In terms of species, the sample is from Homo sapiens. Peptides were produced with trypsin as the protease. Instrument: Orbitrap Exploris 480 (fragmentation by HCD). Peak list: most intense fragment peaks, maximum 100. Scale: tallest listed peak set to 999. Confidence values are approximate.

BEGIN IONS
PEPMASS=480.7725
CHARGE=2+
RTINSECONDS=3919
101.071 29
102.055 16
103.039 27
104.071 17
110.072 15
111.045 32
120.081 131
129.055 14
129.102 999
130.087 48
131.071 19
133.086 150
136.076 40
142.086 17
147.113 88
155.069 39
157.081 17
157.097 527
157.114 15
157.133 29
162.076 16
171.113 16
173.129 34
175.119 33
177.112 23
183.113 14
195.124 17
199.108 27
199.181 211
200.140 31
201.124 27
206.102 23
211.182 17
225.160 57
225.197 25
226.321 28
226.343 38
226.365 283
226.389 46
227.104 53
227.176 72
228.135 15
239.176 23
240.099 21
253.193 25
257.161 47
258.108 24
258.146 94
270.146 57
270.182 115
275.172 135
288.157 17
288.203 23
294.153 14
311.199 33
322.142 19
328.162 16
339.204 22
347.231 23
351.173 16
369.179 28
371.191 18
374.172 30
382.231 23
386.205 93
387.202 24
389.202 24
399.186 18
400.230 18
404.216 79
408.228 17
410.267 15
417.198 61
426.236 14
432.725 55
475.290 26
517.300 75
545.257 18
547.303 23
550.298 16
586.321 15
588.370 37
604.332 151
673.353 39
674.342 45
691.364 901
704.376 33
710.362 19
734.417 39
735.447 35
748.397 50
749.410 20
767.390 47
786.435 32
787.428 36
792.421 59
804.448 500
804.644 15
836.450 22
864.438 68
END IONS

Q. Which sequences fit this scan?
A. [Carbamyl]-IISSIEQK
Assignment confidence: very likely

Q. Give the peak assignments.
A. 101.071 is imm. Q; 102.055 is imm. E; 129.102 is a1; 130.087 is y1-NH3; 147.113 is y1; 157.097 is b1; 173.129 is int. IS-CO; 183.113 is int. IS-H2O; 201.124 is int. IS; 240.099 is int. EQ-H2O; 257.161 is y2-H2O; 258.108 is int. EQ; 258.146 is y2-NH3; 270.146 is int. ISS-H2O; 270.182 is b2; 275.172 is y2; 288.157 is int. ISS; 294.153 is y5-NH3++; 339.204 is b3-H2O; 371.191 is int. IEQ; 386.205 is y3-H2O; 404.216 is y3; 417.198 is int. SSIE; 426.236 is b4-H2O; 517.300 is y4; 586.321 is y5-H2O; 604.332 is y5; 673.353 is y6-H2O; 674.342 is y6-NH3; 691.364 is y6; 786.435 is y7-H2O; 787.428 is y7-NH3; 804.448 is y7

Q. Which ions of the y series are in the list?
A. y1, y2, y3, y4, y5, y6 and y7.

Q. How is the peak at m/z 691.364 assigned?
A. For m/z 691.364, the assignment is y6: the last 6 residues (SSIEQK), charge 1+.

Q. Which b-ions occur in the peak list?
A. b1 and b2.

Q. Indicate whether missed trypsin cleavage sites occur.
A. No site was missed.